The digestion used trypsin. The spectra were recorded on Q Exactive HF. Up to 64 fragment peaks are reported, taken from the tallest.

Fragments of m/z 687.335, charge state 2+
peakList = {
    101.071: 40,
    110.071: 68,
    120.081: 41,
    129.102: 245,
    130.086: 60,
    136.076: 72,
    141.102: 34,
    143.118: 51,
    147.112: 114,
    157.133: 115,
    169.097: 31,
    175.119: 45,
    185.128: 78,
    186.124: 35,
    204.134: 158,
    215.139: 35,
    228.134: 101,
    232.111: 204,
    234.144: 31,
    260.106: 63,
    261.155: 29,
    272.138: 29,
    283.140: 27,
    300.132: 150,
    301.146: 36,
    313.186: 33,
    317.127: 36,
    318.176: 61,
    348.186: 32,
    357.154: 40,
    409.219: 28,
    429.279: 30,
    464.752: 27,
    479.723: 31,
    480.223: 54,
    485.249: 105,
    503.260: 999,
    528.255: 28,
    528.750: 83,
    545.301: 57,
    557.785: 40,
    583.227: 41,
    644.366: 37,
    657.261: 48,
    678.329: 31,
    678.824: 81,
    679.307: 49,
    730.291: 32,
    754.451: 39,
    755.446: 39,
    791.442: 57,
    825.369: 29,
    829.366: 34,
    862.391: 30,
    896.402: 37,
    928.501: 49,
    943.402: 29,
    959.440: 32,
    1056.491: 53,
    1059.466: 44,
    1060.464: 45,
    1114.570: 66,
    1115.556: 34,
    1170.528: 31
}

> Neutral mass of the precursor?
The value is 1372.655 Da, the product of (m/z − 1.00728) and 2.

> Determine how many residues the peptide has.
12 residues in total.

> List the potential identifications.
C(cam)VGEHFVNLNGK 99%

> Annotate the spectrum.
ion	m/z
imm H	110.071
imm F	120.081
y1-H2O	129.102
y1-NH3	130.086
y1	147.112
y2-H2O	186.124
y2	204.134
a2	232.111
b2	260.106
y3-NH3	301.146
b3	317.127
y3	318.176
y8^2	464.752
b9^2	528.750
y5	545.301
y10^2	557.785
b5	583.227
y6	644.366
precursor-H2O^2	678.329
precursor-NH3^2	678.824
b6	730.291
y7	791.442
b7	829.366
y8	928.501
b8	943.402
b9	1056.491
y10	1114.570
b10	1170.528